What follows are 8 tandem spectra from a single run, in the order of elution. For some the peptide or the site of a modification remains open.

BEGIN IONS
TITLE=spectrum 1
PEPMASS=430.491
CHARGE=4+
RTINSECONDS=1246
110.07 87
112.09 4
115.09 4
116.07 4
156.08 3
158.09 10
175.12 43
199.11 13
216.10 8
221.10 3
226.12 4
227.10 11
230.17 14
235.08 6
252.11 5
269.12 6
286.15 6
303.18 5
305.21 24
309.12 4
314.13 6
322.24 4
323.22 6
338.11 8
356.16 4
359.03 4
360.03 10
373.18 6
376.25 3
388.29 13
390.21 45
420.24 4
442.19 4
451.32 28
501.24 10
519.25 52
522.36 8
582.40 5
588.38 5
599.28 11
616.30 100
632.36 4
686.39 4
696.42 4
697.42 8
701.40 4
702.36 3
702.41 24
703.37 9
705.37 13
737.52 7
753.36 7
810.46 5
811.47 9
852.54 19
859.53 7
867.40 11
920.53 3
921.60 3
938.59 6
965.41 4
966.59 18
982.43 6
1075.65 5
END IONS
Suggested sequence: [TMTpro]-K[TMTpro]N[Deamidated]NHPESQR
Assignment confidence: near certain, 98%
Annotated peaks: 175.12 [y1], 303.18 [y2], 390.21 [y3], 519.25 [y4], 616.30 [y5], 753.36 [y6], 867.40 [y7], 982.43 [y8], 737.52 [b1], 852.54 [b2], 966.59 [b3], 158.09 [y1-NH3], 286.15 [y2-NH3], 373.18 [y3-NH3], 501.24 [y4-H2O], 599.28 [y5-NH3], 965.41 [y8-NH3], 938.59 [a3], 199.11 [int. PE-CO], 216.10 [int. SQ], 227.10 [int. PE], 252.11 [int. NH], 314.13 [int. PES], 442.19 [int. PESQ], 110.07 [immonium H], 112.09 [immonium R-NH3], 305.21 [intact tag]

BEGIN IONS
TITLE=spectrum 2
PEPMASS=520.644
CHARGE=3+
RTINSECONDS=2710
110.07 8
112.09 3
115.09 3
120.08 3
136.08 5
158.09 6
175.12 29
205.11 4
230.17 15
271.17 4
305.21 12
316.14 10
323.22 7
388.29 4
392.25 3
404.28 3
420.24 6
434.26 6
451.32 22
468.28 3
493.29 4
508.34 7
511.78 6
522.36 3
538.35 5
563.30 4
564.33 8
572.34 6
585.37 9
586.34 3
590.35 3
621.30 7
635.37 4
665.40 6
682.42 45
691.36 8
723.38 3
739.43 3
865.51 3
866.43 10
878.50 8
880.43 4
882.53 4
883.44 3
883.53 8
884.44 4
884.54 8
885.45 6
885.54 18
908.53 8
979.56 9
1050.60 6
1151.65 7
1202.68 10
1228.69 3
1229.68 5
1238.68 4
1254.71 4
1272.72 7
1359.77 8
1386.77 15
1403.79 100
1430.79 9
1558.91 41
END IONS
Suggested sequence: [TMTpro]-STAASRPPVTLR
Assignment confidence: near certain, 99%
Annotated peaks: 175.12 [y1], 585.37 [y5], 682.42 [y6], 392.25 [b1], 493.29 [b2], 564.33 [b3], 635.37 [b4], 878.50 [b6], 586.34 [b9^2], 1272.72 [b10], 158.09 [y1-NH3], 665.40 [y6-NH3], 908.53 [y8-NH3], 979.56 [y9-NH3], 1050.60 [y10-NH3], 1151.65 [y11-NH3], 1254.71 [b10-H2O], 112.09 [immonium R-NH3], 305.21 [intact tag]

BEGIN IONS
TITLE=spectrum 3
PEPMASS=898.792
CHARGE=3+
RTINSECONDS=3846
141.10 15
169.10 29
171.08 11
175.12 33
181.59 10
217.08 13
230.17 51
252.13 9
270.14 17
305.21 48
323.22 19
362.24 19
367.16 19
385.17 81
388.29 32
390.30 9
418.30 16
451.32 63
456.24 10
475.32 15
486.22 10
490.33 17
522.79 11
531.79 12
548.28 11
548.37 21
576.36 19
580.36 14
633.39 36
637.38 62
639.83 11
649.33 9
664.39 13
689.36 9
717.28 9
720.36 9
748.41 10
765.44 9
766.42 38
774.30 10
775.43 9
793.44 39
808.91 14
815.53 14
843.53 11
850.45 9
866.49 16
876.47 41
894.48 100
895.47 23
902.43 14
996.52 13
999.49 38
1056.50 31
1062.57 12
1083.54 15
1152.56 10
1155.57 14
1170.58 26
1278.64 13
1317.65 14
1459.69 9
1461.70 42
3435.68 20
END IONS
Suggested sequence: K[TMTpro]GSSETPATDVFSSTEEGEK[TMTpro]
Assignment confidence: near certain, 98%
Annotated peaks: 451.32 [y1], 580.36 [y2], 637.38 [y3], 766.42 [y4], 895.47 [y5], 996.52 [y6], 1083.54 [y7], 1170.58 [y8], 1317.65 [y9], 490.33 [b2], 664.39 [b4], 793.44 [b5], 894.48 [b6], 1062.57 [b8], 531.79 [b8^2], 1278.64 [b10], 639.83 [b10^2], 689.36 [b11^2], 748.41 [y4-H2O], 1152.56 [y8-H2O], 775.43 [b5-H2O], 876.47 [b6-H2O], 522.79 [b8-H2O^2], 765.44 [a5], 866.49 [a6], 141.10 [int. PA-CO], 169.10 [int. PA], 217.08 [int. SE], 252.13 [int. TPA-H2O], 270.14 [int. TPA], 385.17 [int. PATD], 305.21 [intact tag]

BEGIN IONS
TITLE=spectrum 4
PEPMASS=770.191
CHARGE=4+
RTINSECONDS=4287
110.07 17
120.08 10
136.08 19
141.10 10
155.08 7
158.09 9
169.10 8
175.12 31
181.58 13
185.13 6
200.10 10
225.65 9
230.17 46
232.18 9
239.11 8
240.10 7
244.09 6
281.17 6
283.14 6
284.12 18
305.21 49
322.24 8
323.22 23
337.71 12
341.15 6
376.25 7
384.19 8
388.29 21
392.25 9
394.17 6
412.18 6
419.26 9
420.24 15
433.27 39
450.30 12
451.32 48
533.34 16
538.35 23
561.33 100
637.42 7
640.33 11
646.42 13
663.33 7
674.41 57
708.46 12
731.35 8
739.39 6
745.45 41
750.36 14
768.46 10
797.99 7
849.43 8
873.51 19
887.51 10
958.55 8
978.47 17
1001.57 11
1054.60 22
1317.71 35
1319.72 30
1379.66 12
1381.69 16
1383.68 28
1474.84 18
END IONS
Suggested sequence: [TMTpro]-QQLAQQPAN[Deamidated]GAAPLK[TMTpro]EDAVSK[TMTpro]
Assignment confidence: very likely, 90%
Annotated peaks: 451.32 [y1], 538.35 [y2], 637.42 [y3], 708.46 [y4], 797.99 [y9^2], 433.27 [b1], 561.33 [b2], 674.41 [b3], 745.45 [b4], 873.51 [b5], 1001.57 [b6], 533.34 [a2], 646.42 [a3], 200.10 [int. GAA], 244.09 [int. AN[Deamidated]G], 284.12 [int. PAN[Deamidated]], 341.15 [int. PAN[Deamidated]G], 412.18 [int. QPAN[Deamidated]], 887.51 [int. PLK[TMTpro]ED], 958.55 [int. PLK[TMTpro]EDA], 305.21 [intact tag]

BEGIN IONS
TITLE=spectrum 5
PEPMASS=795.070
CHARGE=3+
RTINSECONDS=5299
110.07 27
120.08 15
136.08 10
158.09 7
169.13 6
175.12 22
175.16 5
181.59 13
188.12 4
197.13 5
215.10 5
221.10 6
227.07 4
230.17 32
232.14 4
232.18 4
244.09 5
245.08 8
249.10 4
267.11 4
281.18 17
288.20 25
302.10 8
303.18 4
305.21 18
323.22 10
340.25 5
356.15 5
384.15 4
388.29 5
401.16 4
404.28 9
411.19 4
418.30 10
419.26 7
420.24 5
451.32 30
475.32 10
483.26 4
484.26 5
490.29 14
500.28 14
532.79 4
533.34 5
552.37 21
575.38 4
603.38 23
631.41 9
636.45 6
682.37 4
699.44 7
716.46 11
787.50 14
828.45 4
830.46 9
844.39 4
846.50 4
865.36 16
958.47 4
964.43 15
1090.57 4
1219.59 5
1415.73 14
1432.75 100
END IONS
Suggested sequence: [TMTpro]-GQLIAGM[Oxidation]DQALVGMC[Carbamidomethyl]VNER via the M+1 peak
Assignment confidence: very likely, 90%
Annotated peaks: 175.12 [y1], 865.36 [y7], 964.43 [y8], 490.29 [b2], 603.38 [b3], 716.46 [b4], 787.50 [b5], 158.09 [y1-NH3], 699.44 [b4-NH3], 575.38 [a3], 305.21 [intact tag]

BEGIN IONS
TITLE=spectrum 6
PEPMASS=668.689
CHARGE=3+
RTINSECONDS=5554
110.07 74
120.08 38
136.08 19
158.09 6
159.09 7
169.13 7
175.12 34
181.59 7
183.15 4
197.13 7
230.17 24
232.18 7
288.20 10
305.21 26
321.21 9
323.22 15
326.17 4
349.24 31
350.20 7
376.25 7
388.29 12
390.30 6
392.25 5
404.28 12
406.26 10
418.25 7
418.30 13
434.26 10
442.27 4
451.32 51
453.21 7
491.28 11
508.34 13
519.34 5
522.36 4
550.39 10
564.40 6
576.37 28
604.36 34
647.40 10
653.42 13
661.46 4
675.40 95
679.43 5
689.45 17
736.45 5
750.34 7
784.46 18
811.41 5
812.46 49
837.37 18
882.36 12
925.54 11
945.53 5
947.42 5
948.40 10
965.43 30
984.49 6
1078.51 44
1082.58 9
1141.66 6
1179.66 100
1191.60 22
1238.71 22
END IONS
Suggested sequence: [TMTpro]-EGLAHLIQSC[Carbamidomethyl]GLGGMR via the M+1 peak
Assignment confidence: near certain, 99%
Annotated peaks: 175.12 [y1], 750.34 [y7], 837.37 [y8], 965.43 [y9], 1078.51 [y10], 1191.60 [y11], 434.26 [b1], 491.28 [b2], 604.36 [b3], 675.40 [b4], 812.46 [b5], 925.54 [b6], 158.09 [y1-NH3], 947.42 [y9-H2O], 948.40 [y9-NH3], 406.26 [a1], 576.37 [a3], 647.40 [a4], 784.46 [a5], 110.07 [immonium H], 305.21 [intact tag]

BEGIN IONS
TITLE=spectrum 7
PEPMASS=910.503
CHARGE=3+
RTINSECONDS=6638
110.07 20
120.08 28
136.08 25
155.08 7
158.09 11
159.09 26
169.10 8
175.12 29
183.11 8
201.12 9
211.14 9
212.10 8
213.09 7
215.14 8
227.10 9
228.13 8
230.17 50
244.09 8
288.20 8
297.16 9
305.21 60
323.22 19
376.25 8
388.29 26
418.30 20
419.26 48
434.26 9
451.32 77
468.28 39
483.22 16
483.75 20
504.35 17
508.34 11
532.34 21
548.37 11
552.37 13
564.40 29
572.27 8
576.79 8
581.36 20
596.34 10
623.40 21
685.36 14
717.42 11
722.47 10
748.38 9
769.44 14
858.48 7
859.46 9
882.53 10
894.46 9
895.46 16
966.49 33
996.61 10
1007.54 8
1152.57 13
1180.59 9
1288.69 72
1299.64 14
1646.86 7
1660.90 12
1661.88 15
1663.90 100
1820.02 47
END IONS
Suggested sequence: [TMTpro]-YQGQNAWFLPAQADIVATK[TMTpro]
Assignment confidence: near certain, 99%
Annotated peaks: 451.32 [y1], 552.37 [y2], 623.40 [y3], 722.47 [y4], 468.28 [b1], 596.34 [b2], 895.46 [b5], 966.49 [b6], 1152.57 [b7], 1299.64 [b8], 297.16 [int. PAQ], 483.22 [int. PAQAD], 120.08 [immonium F], 136.08 [immonium Y], 159.09 [immonium W], 305.21 [intact tag]

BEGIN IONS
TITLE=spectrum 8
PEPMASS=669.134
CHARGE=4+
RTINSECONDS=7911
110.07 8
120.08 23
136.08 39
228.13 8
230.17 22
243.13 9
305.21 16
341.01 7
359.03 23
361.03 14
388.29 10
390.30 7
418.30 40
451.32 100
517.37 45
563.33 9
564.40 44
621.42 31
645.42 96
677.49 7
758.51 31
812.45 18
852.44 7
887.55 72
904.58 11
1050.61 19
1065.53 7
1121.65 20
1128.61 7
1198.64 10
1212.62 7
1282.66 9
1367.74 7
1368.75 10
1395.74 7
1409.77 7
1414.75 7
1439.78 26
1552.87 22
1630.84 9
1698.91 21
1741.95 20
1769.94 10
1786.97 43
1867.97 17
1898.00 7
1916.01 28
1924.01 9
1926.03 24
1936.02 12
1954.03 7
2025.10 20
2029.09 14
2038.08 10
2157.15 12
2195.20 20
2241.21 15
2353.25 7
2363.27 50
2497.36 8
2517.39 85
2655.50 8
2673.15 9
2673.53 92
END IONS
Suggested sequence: none found

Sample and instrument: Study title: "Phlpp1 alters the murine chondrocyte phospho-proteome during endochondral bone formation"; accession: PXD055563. organism=Mus musculus. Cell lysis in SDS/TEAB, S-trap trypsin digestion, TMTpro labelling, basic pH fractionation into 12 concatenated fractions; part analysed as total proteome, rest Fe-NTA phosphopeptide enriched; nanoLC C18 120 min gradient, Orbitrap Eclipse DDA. Conditions of this sample: material: chondrocytes; extract: total protein (unenriched); fraction: 02. The protease here was trypsin.